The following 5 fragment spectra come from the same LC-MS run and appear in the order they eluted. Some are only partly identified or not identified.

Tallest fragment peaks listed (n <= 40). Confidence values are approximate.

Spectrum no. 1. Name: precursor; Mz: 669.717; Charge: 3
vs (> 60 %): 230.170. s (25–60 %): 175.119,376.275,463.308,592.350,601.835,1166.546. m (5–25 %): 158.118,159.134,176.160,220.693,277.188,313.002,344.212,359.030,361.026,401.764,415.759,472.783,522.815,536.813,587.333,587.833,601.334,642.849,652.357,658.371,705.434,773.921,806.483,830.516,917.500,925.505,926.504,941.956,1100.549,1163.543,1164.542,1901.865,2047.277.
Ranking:
#1 (+229.16)-NK(+229.16)ENQETLESK(+229.16)	0.99
Backbone bonds with an ion: 9 of 10 | From protein: STE20-like serine/threonine-protein kinase (Slk, O54988)
Fragment annotation: intact tag at 230.170; b1 at 344.212; y1 at 376.275; b3(2+) at 415.759; y2 at 463.308; b4(2+) at 472.783; b5(2+) at 536.813; y3 at 592.350; b6(2+) at 601.334; b7-18(2+) at 642.849; y4 at 705.434; y5 at 806.483; b3 at 830.516

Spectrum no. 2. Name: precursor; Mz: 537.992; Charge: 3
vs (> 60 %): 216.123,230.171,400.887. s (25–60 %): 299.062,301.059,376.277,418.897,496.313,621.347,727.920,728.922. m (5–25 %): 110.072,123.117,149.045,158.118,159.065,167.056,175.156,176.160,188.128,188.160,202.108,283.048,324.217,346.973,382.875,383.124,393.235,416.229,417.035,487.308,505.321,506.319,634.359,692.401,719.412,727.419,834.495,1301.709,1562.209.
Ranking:
#1 (+229.16)-YLDK(+229.16)EEK(+229.16)	0.99
Backbone bonds with an ion: 6 of 6 | From protein: Serine palmitoyltransferase 1 (Sptlc1, O35704)
Fragment annotation: intact tag at 230.171; y1 at 376.277; b1 at 393.235; y2-18 at 487.308; y4(2+) at 496.313; y2 at 505.321; b2 at 506.319; b3 at 621.347; y3 at 634.359

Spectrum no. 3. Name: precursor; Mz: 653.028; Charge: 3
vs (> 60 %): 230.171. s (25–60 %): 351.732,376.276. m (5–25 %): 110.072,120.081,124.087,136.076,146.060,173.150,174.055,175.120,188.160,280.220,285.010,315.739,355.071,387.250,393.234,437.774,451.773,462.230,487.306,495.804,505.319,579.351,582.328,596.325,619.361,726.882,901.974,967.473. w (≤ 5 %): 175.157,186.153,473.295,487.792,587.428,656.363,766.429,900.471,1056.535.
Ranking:
#1 (+229.16)-K(+229.16)DFAQDMGTEK(+229.16)	0.70
Fragment annotation: F immonium at 120.081; intact tag at 230.171; b2(2+) at 351.732; y1 at 376.276; y2-18 at 487.306; y2 at 505.319; b6(2+) at 582.328; b1 at 587.428; b9(2+) at 726.882

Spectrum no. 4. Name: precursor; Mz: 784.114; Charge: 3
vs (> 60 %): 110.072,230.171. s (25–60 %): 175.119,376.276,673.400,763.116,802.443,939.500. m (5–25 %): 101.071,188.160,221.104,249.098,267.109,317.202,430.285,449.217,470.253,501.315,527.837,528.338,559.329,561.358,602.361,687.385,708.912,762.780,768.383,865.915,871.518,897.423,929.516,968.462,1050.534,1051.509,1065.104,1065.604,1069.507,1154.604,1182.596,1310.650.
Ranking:
#1 (+229.16)-SIEQLEK(+229.16)EM(+15.99)LNGQK(+229.16)	0.90
Backbone bonds with an ion: 7 of 13 | From protein: Glycerol-3-phosphate dehydrogenase [NAD(+)], cytoplasmic (Gpd1, P13707)
Fragment annotation: Q immonium at 101.071; intact tag at 230.171; b1 at 317.202; y1 at 376.276; b2 at 430.285; b3 at 559.329; y3 at 561.358; b4 at 687.385; parent-64(3+) at 762.780; y6-64 at 871.518; b6 at 929.516

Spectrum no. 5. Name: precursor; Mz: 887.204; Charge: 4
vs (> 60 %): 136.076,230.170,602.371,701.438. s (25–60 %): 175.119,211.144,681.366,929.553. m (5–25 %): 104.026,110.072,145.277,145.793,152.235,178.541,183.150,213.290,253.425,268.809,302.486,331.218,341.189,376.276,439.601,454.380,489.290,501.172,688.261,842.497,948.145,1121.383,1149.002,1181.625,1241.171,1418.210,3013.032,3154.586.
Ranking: unidentified

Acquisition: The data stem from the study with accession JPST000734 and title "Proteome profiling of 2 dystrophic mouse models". Sample from Mus musculus. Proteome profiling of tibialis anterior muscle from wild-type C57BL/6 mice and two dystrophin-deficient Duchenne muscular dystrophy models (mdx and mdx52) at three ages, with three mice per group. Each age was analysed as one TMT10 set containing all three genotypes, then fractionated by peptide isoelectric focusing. The sample: strain: C57BL/6 background; material: tibialis anterior muscle; health: mixed: healthy and Duchenne muscular dystrophy models; time: 80 weeks of age; multiplexed genotypes: wild type, mdx, mdx52 (3 mice each); fraction: IEF fraction 71. Protein cleavage by trypsin. Run on Q Exactive, fragmented with HCD.